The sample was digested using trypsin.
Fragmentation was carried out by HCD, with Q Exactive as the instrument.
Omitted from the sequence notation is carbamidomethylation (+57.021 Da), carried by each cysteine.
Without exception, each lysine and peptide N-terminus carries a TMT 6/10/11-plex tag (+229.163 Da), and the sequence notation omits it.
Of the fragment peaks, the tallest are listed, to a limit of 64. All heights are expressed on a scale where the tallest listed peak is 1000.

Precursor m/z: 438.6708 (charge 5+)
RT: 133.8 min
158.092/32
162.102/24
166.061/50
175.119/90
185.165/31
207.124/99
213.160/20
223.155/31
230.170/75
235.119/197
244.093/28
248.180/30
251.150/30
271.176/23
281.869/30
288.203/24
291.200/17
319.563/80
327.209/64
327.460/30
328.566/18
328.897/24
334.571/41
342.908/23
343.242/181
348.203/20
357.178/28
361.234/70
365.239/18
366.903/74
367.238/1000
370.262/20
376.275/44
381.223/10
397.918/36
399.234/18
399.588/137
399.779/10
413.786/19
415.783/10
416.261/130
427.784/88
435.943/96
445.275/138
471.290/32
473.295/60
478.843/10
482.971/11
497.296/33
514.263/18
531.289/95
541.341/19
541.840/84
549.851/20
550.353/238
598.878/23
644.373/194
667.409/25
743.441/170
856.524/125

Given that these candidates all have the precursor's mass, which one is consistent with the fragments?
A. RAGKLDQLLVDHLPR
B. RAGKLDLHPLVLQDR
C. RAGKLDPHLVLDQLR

C, RAGKLDPHLVLDQLR. The b and y ion matches total 5 for A, 8 for B and 17 for C.

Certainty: almost certain, 99%
Peak assignments: 175.119 = y1 +R, 288.203 = y2 +L, 416.261 = y3 +Q, 531.289 = y4 +D, 644.373 = y5 +L, 743.441 = y6 +V, 856.524 = y7 +L, 497.296 = y8(2+) +H, 291.200 = b4(3+), 328.897 = b5(3+) +L, 550.353 = b6(2+) +D, 367.238 = b6(3+), 598.878 = b7(2+) +P, 399.588 = b7(3+), 667.409 = b8(2+) +H, 445.275 = b8(3+), 482.971 = b9(3+) +L, 158.092 = y1-17, 271.176 = y2-17, 399.234 = y3-17, 514.263 = y4-17, 427.784 = b4-17(2+), 541.840 = b6-17(2+), 185.165 = internal LV-28, 207.124 = internal PH-28, 213.160 = internal LV, 223.155 = internal HL-28, 235.119 = internal PH, 244.093 = internal DQ, 251.150 = internal HL, 348.203 = internal PHL, 357.178 = internal LDQ, 230.170 = intact tag